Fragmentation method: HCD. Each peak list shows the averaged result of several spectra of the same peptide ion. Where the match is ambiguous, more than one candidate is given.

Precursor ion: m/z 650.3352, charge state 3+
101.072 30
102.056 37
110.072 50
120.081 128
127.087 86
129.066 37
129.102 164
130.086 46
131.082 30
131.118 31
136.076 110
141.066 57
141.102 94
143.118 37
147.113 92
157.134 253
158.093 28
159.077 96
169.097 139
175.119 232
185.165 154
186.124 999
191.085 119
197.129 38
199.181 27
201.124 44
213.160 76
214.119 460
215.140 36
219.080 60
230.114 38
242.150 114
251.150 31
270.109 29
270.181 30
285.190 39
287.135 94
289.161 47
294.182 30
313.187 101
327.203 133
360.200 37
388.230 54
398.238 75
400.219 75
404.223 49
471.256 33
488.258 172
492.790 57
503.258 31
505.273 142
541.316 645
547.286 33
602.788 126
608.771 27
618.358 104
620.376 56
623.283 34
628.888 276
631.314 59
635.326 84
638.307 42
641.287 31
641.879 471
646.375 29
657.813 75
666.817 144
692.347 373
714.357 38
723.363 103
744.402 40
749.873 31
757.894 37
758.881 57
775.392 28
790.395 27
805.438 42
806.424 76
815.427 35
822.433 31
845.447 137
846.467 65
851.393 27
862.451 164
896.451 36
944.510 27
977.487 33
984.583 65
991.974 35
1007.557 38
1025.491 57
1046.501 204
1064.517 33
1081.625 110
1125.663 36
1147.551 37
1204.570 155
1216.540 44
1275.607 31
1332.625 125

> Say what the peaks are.
y1 +R at 175.12 | y3 +NA at 360.20 | y5 +GA at 488.26 | y6 +F at 635.33 | y7 +G at 692.35 | y8 +I at 805.44 | y9 +G at 862.45 | y10 +D at 977.49 | y11 +S at 1064.52 | b2 +NV at 214.12 | b3 +I at 327.20 | b4 +A at 398.24 | y1-NH3 at 158.09 | y11-H2O at 1046.50 | y12-CH4SO at 1147.55 | y13-CH4SO at 1204.57 | a2 at 186.12 | internal AIG at 242.15 | Imm-F at 120.08

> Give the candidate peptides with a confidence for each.
1) NVIAIGA(+42.05)GM(+15.99)SDGIGFGANAR - 99%

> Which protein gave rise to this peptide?
Glycerol-3-phosphate dehydrogenase [NAD(P)+] (gpsA, P0A6S7), residues 196 to 215.